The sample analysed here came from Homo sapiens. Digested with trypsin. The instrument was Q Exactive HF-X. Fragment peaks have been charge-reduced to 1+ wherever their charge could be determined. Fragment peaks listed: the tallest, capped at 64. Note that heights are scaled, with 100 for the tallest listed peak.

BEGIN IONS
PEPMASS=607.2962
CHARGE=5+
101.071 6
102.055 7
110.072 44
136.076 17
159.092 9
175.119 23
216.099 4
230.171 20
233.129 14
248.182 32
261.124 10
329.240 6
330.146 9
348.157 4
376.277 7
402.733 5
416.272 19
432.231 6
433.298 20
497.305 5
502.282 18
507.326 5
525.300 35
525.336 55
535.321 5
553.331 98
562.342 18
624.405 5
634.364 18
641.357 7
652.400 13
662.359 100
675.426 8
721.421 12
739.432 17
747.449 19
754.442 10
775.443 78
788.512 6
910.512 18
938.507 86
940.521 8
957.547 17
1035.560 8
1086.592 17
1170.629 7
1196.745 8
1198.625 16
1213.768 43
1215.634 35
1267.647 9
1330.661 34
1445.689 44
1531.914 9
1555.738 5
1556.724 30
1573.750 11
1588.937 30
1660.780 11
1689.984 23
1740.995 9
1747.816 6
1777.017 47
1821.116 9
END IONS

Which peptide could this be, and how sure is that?
[TMT6plex]-ASHHIYPYSSSQDDEEWLRPVMR (confidence 99%)

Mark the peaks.
imm Q = 101.071 | imm E = 102.055 | imm H = 110.072 | imm Y = 136.076 | imm W = 159.092 | y1 = 175.119 | internal SQ = 216.099 | tag ion = 230.171 | internal YP-CO = 233.129 | internal YP = 261.124 | internal PYS-H2O = 330.146 | internal PYS = 348.157 | a3 = 497.305 | y4 = 502.282 | b3 = 525.300 | a4 = 634.364 | y5-NH3 = 641.357 | b4 = 662.359 | a5 = 747.449 | y6-NH3 = 754.442 | b5 = 775.443 | a6 = 910.512 | b6 = 938.507 | y7-NH3 = 940.521 | y7 = 957.547 | b7 = 1035.560 | y8 = 1086.592 | a8 = 1170.629 | b8 = 1198.625 | y9 = 1215.634 | b9-H2O = 1267.647 | y10 = 1330.661 | y11 = 1445.689 | y12-H2O = 1555.738 | y12-NH3 = 1556.724 | y12 = 1573.750 | y13 = 1660.780 | y14 = 1747.816

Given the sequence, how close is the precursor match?
The calculated m/z is 607.2963, so the error is -0.1 ppm.

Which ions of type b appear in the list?
b3, b4, b5, b6, b7 and b8.

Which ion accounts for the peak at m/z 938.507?
m/z 938.507 is assigned as b6, that is, the first 6 residues (ASHHIY), charge 1+.

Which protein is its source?
SWI/SNF complex subunit SMARCC1 (SMARCC1, Q92922), residues 202 to 224.